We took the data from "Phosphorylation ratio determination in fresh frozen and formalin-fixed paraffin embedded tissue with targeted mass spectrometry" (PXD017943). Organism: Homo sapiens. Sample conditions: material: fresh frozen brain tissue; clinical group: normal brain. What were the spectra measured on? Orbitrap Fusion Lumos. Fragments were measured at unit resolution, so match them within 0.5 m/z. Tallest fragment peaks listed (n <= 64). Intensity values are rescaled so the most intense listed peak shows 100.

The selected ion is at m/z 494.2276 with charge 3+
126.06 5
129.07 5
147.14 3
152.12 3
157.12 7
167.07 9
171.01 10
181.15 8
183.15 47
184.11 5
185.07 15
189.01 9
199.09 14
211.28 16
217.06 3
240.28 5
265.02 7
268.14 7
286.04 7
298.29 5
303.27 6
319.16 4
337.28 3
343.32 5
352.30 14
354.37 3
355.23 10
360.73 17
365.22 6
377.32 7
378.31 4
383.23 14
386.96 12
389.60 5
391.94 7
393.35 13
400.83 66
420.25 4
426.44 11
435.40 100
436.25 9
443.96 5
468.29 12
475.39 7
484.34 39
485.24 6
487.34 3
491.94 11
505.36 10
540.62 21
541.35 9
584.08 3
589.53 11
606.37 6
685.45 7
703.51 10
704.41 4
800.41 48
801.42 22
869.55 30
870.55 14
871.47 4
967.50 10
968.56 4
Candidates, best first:
#1 ESSPIPS(ph)PTSDRK (prob. 99%)
Theoretical neutral mass: 1479.6607 Da
Mass error: +0.2 ppm
Cleavages seen: 8 of 12
Neutral mass: 1479.661 Da
Peak assignments:
147.14 y1
303.27 y2
505.36 y4
606.37 y5
703.51 y6
352.30 y6++
967.50 y8
484.34 y8++
589.53 y10++
393.35 y10+++
217.06 b2
487.34 y4-H2O
685.45 y6-H2O
386.96 y7-H3PO4++
869.55 y8-H3PO4
491.94 y9-H3PO4++
584.08 y11-H3PO4++
199.09 b2-H2O
383.23 b4-H2O
435.40 y8-H3PO4++ or y7++
704.41 y6 isotope
968.56 y8 isotope